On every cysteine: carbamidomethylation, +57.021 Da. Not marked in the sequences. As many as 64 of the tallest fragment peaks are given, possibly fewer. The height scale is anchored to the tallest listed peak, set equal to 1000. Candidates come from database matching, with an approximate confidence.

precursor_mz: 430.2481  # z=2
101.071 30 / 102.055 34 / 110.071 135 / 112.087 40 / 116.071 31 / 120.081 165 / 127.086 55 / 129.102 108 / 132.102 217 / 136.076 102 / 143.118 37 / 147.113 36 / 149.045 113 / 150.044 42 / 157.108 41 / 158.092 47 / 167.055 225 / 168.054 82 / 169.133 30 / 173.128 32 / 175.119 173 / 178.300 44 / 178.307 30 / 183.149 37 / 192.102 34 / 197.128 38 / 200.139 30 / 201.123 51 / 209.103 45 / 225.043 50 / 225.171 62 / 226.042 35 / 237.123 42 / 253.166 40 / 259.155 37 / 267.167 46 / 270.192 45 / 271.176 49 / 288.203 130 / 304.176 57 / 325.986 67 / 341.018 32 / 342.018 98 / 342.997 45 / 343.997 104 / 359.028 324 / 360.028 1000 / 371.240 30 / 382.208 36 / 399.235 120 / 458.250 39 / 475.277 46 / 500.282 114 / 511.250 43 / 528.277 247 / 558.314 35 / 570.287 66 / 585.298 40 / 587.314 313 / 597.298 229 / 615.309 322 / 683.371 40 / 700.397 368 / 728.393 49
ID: RIEESLL (firm)
Molecular formula: C37H66N10O13; Monoisotopic mass: 858.4811 Da; Precursor mass error: +0.7 ppm; Taxon: Scylla paramamosain; Measured neutral mass: 858.482 Da; Peptide ends: one end was not made by the enzyme
Ions assigned:
y1	132.102
b2	270.192
b3	399.235
b4	528.277
b5	615.309
b6	728.393
b2-NH3	253.166
b3-NH3	382.208
b4-NH3	511.250
b5-H2O	597.298
a3	371.240
a4	500.282
a5	587.314
a6	700.397
imm. E	102.055
imm. R-NH3	112.087

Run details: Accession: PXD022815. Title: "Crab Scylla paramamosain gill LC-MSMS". The sample material stems from Scylla paramamosain. Enzyme: trypsin. Peptides were fragmented with HCD and the spectra were recorded on Orbitrap Fusion Lumos.